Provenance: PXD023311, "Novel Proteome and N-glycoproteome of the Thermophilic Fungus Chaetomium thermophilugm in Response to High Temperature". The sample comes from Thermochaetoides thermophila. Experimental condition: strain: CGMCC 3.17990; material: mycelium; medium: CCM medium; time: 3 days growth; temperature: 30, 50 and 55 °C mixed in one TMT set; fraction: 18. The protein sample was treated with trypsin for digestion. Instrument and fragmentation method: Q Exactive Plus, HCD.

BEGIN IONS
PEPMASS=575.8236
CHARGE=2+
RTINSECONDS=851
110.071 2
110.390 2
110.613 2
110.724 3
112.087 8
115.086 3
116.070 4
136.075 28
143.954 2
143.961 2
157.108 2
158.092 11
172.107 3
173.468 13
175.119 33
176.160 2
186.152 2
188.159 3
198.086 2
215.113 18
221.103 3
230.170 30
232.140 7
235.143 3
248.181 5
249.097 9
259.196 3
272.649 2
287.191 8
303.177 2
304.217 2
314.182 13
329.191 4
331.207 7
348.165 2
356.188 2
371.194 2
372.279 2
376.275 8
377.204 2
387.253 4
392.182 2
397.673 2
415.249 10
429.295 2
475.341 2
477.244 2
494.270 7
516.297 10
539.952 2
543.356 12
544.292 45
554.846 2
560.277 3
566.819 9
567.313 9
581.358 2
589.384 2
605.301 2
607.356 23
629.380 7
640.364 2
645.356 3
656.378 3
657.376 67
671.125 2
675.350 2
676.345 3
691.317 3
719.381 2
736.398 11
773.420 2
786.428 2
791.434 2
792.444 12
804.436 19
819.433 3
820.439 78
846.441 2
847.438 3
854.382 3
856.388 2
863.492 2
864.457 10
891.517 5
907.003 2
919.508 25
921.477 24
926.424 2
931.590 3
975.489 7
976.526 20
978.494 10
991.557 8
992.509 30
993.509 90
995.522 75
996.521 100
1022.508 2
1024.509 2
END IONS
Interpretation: (+229.16)-GQELYVGR
Chance of being right: 99%
Modifications: a TMT 6/10/11-plex tag on the N-terminus | Chemical formula: C48[13C]4H84N13[15N]O15 | Error: -1.6 ppm | Bond coverage: 7 of 7 | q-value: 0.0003 | Organism: Chaetomium thermophilum | Precursor neutral mass: 1149.633 Da | Order taken from the database: none
Peak identities:
- y1, 175.119
- y2, 232.140
- y3, 331.207
- y4, 494.270
- y5, 607.356
- y6, 736.398
- y7, 864.457
- b1, 287.191
- b2, 415.249
- b3, 544.292
- b4, 657.376
- b5, 820.439
- b6, 919.508
- b7, 976.526
- y1-H2O, 157.108
- y1-NH3, 158.092
- y2-NH3, 215.113
- y3-NH3, 314.182
- y4-NH3, 477.244
- y7-H2O, 846.441
- a1, 259.196
- a2, 387.253
- a3, 516.297
- a4, 629.380
- a5, 792.444
- a6, 891.517
- p-H2O++, 566.819
- p-NH3++, 567.313
- int QEL, 371.194
- Imm-R-NH3, 112.087
- Imm-Y, 136.075
- tag ion, 230.170